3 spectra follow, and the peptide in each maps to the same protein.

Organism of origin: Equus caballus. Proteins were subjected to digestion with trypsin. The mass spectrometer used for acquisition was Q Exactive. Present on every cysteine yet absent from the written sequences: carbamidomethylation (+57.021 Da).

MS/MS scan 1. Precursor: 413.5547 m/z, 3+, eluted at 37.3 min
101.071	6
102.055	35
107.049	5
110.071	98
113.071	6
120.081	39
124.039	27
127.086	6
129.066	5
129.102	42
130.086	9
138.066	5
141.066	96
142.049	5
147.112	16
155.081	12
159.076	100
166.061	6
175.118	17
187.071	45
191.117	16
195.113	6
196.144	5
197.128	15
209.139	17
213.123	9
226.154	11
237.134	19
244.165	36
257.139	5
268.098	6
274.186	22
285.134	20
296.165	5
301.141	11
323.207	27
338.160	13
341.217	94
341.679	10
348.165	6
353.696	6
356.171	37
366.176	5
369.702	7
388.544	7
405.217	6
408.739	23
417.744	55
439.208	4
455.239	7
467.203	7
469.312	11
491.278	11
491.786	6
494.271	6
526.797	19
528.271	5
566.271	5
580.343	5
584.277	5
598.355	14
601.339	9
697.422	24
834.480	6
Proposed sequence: GEAFHVEKPPK (prob. 99%)
Fragment assignments:
101.071	6	?
102.055	35	imm E
107.049	5	?
110.071	98	imm H
113.071	6	?
120.081	39	imm F
124.039	27	?
127.086	6	?
129.066	5	?
129.102	42	y1-H2O+
130.086	9	y1-NH3+
138.066	5	?
141.066	96	?
142.049	5	?
147.112	16	y1+
155.081	12	?
159.076	100	a2+
166.061	6	?
175.118	17	?
187.071	45	b2+
191.117	16	?
195.113	6	PP internal
196.144	5	?
197.128	15	?
209.139	17	HV-CO internal
213.123	9	?
226.154	11	y2-H2O+
237.134	19	HV internal
244.165	36	y2+
257.139	5	FH-CO internal
268.098	6	?
274.186	22	?
285.134	20	FH internal
296.165	5	?
301.141	11	?
323.207	27	y3-H2O+
338.160	13	?
341.217	94	y3+
341.679	10	?
348.165	6	HVE-H2O internal
353.696	6	?
356.171	37	AFH internal
366.176	5	HVE internal
369.702	7	?
388.544	7	?
405.217	6	?
408.739	23	y7-H2O++
417.744	55	y7++
439.208	4	?
455.239	7	AFHV internal
467.203	7	?
469.312	11	y4+
491.278	11	y8++
491.786	6	?
494.271	6	HVEK internal
526.797	19	y9++
528.271	5	?
566.271	5	?
580.343	5	y5-H2O+
584.277	5	?
598.355	14	y5+
601.339	9	?
697.422	24	y6+
834.480	6	y7+

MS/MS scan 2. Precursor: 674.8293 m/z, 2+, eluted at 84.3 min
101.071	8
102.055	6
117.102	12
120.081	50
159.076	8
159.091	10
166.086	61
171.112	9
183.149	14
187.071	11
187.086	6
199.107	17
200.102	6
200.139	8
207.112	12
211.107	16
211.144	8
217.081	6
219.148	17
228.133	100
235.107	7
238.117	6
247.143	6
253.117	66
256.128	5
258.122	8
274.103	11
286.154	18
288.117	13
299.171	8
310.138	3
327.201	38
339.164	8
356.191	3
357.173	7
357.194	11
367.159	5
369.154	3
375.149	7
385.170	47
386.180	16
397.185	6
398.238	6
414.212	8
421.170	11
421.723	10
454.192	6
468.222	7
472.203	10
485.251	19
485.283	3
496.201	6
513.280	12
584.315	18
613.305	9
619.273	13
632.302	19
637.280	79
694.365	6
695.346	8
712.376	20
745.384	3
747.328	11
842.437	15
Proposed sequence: VQVWAQPTGESF (prob. 99%)
Fragment assignments:
101.071	8	imm Q
102.055	6	imm E
117.102	12	?
120.081	50	imm F
159.076	8	TG internal
159.091	10	imm W
166.086	61	y1+
171.112	9	PT-CO internal
183.149	14	?
187.071	11	GE internal
187.086	6	?
199.107	17	PT internal
200.102	6	AQ internal
200.139	8	a2+
207.112	12	?
211.107	16	b2-NH3+
211.144	8	?
217.081	6	ES internal
219.148	17	?
228.133	100	b2+
235.107	7	y2-H2O+
238.117	6	PTG-H2O internal
247.143	6	?
253.117	66	y2+
256.128	5	PTG internal
258.122	8	WA internal
274.103	11	GES internal
286.154	18	VW internal
288.117	13	TGE internal
299.171	8	?
310.138	3	?
327.201	38	b3+
339.164	8	?
356.191	3	?
357.173	7	?
357.194	11	?
367.159	5	?
369.154	3	?
375.149	7	TGES internal
385.170	47	PTGE internal
386.180	16	WAQ internal
397.185	6	?
398.238	6	?
414.212	8	QVW internal
421.170	11	y4-H2O+
421.723	10	?
454.192	6	?
468.222	7	?
472.203	10	PTGES internal
485.251	19	QVWA internal
485.283	3	a4+
496.201	6	?
513.280	12	b4+
584.315	18	b5+
613.305	9	?
619.273	13	y6-H2O+
632.302	19	?
637.280	79	y6+
694.365	6	b6-H2O+
695.346	8	b6-NH3+
712.376	20	b6+
745.384	3	?
747.328	11	y7-H2O+
842.437	15	?

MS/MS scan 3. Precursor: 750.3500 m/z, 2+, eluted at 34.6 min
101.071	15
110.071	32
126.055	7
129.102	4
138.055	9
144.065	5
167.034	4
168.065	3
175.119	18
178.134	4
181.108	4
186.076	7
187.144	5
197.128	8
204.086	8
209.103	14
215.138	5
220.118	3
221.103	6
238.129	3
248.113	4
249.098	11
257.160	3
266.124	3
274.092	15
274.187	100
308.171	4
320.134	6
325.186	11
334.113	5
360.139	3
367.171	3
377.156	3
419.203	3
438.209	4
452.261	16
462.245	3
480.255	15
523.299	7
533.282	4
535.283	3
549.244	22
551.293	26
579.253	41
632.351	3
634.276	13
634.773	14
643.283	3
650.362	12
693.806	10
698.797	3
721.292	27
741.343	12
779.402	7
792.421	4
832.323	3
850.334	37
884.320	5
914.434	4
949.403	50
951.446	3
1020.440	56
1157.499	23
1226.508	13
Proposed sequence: LTQHAVEGDCDVR (prob. 99%)
Fragment assignments:
101.071	15	imm Q
110.071	32	imm H
126.055	7	?
129.102	4	?
138.055	9	?
144.065	5	?
167.034	4	?
168.065	3	?
175.119	18	y1+
178.134	4	?
181.108	4	HA-CO internal
186.076	7	?
187.144	5	a2+
197.128	8	b2-H2O+
204.086	8	?
209.103	14	HA internal
215.138	5	b2+
220.118	3	?
221.103	6	?
238.129	3	QH-CO internal
248.113	4	?
249.098	11	?
257.160	3	y2-NH3+
266.124	3	QH internal
274.092	15	?
274.187	100	y2+
308.171	4	HAV internal
320.134	6	?
325.186	11	b3-H2O+
334.113	5	?
360.139	3	?
367.171	3	TQH internal
377.156	3	?
419.203	3	?
438.209	4	TQHA internal
452.261	16	a4+
462.245	3	b4-H2O+
480.255	15	b4+
523.299	7	a5+
533.282	4	b5-H2O+
535.283	3	?
549.244	22	y4+
551.293	26	b5+
579.253	41	y10++
632.351	3	b6-H2O+
634.276	13	y11-H2O++
634.773	14	y11-NH3++
643.283	3	y11++
650.362	12	b6+
693.806	10	y12++
698.797	3	?
721.292	27	y6+
741.343	12	parent-H2O++
779.402	7	b7+
792.421	4	?
832.323	3	y7-H2O+
850.334	37	y7+
884.320	5	?
914.434	4	?
949.403	50	y8+
951.446	3	b9+
1020.440	56	y9+
1157.499	23	y10+
1226.508	13	b11+

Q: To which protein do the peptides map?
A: Alpha-2-HS-glycoprotein (AHSG, A0A5F5Q0V8).

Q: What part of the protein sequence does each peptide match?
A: VQVWAQPTGESF (66-77), LTQHAVEGDCDVR (104-116), GEAFHVEKPPK (327-337).

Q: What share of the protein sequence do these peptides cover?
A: 10% coverage, from 36 of 363 residues.